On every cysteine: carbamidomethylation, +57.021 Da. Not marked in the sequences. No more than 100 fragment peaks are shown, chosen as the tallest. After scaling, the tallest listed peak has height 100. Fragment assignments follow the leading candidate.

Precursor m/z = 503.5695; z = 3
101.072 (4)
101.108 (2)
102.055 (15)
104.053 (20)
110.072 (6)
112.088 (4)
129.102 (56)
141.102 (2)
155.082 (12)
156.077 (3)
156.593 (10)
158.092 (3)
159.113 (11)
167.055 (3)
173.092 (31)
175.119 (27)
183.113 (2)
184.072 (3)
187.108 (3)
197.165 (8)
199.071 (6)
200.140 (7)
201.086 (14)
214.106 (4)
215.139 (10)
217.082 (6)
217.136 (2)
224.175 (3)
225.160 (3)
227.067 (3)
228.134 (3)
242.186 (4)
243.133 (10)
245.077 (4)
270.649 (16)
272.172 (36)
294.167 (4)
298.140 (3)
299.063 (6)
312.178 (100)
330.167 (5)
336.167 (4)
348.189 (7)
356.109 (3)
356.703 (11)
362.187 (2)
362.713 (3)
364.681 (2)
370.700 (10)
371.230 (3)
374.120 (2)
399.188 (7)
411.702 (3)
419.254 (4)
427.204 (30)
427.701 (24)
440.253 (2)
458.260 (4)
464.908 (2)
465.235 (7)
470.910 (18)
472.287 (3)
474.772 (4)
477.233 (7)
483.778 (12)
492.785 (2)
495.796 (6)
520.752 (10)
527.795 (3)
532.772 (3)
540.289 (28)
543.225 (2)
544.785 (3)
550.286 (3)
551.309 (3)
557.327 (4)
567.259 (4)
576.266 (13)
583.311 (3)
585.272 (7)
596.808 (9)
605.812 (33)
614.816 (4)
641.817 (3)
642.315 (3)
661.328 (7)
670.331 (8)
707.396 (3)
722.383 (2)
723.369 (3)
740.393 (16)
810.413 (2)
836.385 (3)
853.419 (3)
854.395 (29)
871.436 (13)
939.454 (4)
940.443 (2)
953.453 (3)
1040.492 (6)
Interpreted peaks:
* 175.119 = y1 +R
* 312.178 = y2 +H
* 156.593 = y2^2
* 427.204 = y3 +D
* 214.106 = y3^2
* 540.289 = y4 +L
* 270.649 = y4^2
* 336.167 = y5^2 +M
* 364.681 = y6^2 +G
* 242.186 = b2 +KL
* 371.230 = b3 +E
* 458.260 = b4 +S
* 557.327 = b5 +V
* 158.092 = y1-NH3
* 294.167 = y2-H2O
* 399.188 = y7-H3PO4^2
* 854.395 = y8-H3PO4
* 427.701 = y8-H3PO4^2
* 477.233 = y9-H3PO4^2
* 1040.492 = y10-H3PO4
* 520.752 = y10-H3PO4^2
* 585.272 = y11-H3PO4^2
* 641.817 = y12-H3PO4^2
* 224.175 = b2-H2O
* 225.160 = b2-NH3
* 440.253 = b4-H2O
* 740.393 = b8-H3PO4
* 370.700 = b8-H3PO4^2
* 871.436 = b9-H3PO4
* 101.108 = a1
* 470.910 = precursor-H3PO4^3
* 159.113 = int. SV-CO
* 187.108 = int. SV
* 199.071 = int. ES-H2O
* 215.139 = int. LE-CO
* 217.082 = int. ES
* 243.133 = int. LE
* 330.167 = int. LES
* 102.055 = E immonium
* 104.053 = M immonium
* 110.072 = H immonium
* 112.088 = R-NH3 immonium
* 642.315 = y12-H3PO4^2 isotope
Sequence: KLESVGS(ph)GMLDHR (0.99)
Mods: phosphorylation on S7; Calculated mass: 1507.6854 Da; Intensity explained: 56%; Bond coverage: 10 of 12; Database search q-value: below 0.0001; Organism: Homo sapiens; Order not shown by the fragments: K1-L2, G6-S7

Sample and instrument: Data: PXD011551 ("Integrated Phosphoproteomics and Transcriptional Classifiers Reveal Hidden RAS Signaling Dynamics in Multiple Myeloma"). Source species: Homo sapiens. Recorded for this sample: health: multiple myeloma; strain: MM.1S; extract: phosphopeptide enrichment (Fe3+-IMAC). Cleavage enzyme: trypsin. Acquisition: HCD on Q Exactive Plus.